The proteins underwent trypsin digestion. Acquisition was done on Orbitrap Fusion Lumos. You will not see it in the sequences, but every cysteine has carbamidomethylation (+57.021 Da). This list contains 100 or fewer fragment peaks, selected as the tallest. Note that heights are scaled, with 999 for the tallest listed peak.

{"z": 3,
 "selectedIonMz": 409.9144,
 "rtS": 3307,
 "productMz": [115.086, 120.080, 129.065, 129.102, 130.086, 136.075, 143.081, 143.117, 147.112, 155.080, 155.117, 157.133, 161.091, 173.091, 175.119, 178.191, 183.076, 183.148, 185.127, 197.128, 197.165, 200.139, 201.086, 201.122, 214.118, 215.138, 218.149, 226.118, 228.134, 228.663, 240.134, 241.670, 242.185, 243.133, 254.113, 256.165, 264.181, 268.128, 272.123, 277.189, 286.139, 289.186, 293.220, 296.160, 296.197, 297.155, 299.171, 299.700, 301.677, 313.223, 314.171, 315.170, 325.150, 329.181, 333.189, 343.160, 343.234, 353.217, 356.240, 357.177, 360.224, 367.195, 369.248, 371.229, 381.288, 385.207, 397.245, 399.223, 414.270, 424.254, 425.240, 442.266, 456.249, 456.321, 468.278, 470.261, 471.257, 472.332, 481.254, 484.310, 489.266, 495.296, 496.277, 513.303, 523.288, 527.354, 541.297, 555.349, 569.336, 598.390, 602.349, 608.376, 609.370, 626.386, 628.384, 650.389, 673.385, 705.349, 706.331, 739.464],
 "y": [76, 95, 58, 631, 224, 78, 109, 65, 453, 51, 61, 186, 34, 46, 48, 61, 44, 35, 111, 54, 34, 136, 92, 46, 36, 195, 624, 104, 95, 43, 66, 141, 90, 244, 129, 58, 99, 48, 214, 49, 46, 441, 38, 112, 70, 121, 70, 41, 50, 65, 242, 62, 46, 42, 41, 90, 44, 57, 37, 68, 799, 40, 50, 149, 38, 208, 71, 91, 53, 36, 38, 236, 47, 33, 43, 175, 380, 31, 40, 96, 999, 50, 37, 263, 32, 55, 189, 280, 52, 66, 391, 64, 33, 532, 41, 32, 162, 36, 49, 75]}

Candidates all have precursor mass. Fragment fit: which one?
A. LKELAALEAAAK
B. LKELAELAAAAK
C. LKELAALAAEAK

Answer: A, LKELAALEAAAK. b and y ions matched in the spectrum: 14 for A, 9 for B and 12 for C.

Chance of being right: 99%
Peaks accounted for: 147.112 (y1), 218.149 (y2), 289.186 (y3), 360.224 (y4), 489.266 (y5), 602.349 (y6), 301.677 (y6++), 673.385 (y7), 242.185 (b2), 371.229 (b3), 484.310 (b4), 555.349 (b5), 626.386 (b6), 739.464 (b7), 129.102 (y1-H2O), 130.086 (y1-NH3), 200.139 (y2-H2O), 201.122 (y2-NH3), 471.257 (y5-H2O), 353.217 (b3-H2O), 608.376 (b6-H2O), 343.234 (a3), 527.354 (a5), 598.390 (a6), 115.086 (int AA-CO), 143.081 (int AA), 157.133 (int LA-CO), 173.091 (int EA-CO), 183.076 (int EA-H2O), 185.127 (int LA), 201.086 (int EA), 214.118 (int AAA), 215.138 (int EL-CO), 243.133 (int EL), 254.113 (int EAA-H2O), 256.165 (int LAA), 272.123 (int EAA), 296.160 (int ELA-H2O), 314.171 (int ELA), 343.160 (int EAAA), 369.248 (int LAAL), 385.207 (int ELAA), 442.266 (int KELA)